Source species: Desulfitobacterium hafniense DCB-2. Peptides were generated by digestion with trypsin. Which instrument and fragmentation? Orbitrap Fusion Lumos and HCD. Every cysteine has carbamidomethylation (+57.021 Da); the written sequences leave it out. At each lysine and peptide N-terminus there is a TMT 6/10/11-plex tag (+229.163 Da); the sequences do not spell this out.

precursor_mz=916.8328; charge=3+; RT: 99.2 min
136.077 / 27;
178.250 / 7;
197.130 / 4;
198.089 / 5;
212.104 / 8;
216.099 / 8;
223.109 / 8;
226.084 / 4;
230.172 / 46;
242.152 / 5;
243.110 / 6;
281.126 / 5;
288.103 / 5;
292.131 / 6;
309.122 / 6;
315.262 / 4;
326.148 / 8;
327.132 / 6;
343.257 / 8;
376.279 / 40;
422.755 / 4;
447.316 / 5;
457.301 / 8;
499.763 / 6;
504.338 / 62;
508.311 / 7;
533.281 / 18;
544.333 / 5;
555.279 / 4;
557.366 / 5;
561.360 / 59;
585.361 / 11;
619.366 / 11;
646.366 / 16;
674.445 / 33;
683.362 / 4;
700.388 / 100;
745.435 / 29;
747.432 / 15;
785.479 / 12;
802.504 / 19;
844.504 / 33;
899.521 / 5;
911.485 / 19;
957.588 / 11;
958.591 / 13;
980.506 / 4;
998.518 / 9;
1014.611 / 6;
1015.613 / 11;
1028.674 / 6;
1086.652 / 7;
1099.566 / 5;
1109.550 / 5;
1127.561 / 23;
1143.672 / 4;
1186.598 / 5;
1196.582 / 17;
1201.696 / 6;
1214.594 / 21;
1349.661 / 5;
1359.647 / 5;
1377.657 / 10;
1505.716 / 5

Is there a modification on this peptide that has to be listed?
No.

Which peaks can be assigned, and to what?
376.279 y1, 504.338 y2, 561.360 y3, 674.445 y4, 802.504 y5, 1028.674 y7, 343.257 b1, 457.301 b2, 585.361 b3, 700.388 b4, 911.485 b6, 998.518 b7, 1127.561 b8, 1214.594 b9, 1377.657 b10, 1505.716 b11, 544.333 y3-NH3, 785.479 y5-NH3, 683.362 b4-NH3, 980.506 b7-H2O, 1109.550 b8-H2O, 1196.582 b9-H2O, 1359.647 b10-H2O, 315.262 a1, 557.366 a3, 1099.566 a8, 1186.598 a9, 1349.661 a10, 198.089 int NT-H2O, 212.104 int PN, 216.099 int NT, 242.152 int LQ, 243.110 int NQ, 292.131 int YQ, 327.132 int DPN, 136.077 immonium Y, 230.172 whole tag

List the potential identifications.
LNQDPNSESYQNTLLQLGQK
Reliability: very high, 99%